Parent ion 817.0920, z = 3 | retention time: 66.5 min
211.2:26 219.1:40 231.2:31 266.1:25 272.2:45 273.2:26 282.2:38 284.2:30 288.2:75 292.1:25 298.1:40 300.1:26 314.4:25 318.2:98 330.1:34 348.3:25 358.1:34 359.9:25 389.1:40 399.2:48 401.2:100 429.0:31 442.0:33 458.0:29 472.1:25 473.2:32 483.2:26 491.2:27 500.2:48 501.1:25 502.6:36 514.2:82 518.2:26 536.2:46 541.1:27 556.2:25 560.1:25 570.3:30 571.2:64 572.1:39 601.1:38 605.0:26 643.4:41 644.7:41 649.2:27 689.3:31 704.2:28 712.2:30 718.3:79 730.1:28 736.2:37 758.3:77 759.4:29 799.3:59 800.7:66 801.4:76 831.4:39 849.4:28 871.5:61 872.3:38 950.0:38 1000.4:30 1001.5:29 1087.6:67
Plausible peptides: {"M[+15.9949]AVAFISIPSVDDSELDELIIR": "almost certain, 99%"}
Modified residues: oxidation on M1 | Chemical formula: C108H177N25O37S | Calculated mass: 2448.2458 Da | Bonds covered: 15 of 21 | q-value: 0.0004 | From protein: Type II restriction enzyme BsuMI component YdiR (ydiR, O35025) | Residues: 76-97 | Protein's organism: Bacillus subtilis | Observed mass: 2448.254 Da | Stretches of unproven order: M1-A2, P9-D13, I21-R22
Fragment ions:
* 219.1 = b2
* 288.2 = y2
* 300.1 = b3-H2O
* 318.2 = b3
* 389.1 = b4
* 401.2 = y3
* 514.2 = y4
* 518.2 = b5-H2O
* 536.2 = b5
* 643.4 = y5
* 649.2 = b6
* 736.2 = b7
* 758.3 = y6
* 759.4 = y6 iso1
* 801.4 = y14++
* 849.4 = b8
* 871.5 = y7
* 1000.4 = y8
* 1087.6 = y9

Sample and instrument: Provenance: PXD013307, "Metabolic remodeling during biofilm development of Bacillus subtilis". Source species: Bacillus subtilis subsp. subtilis NCIB 3610 = ATCC 6051 = DSM 10. The peptides come from proteins digested with trypsin. Ions fragmented via HCD. Low-resolution MS/MS; allow 0.5 m/z on fragment masses.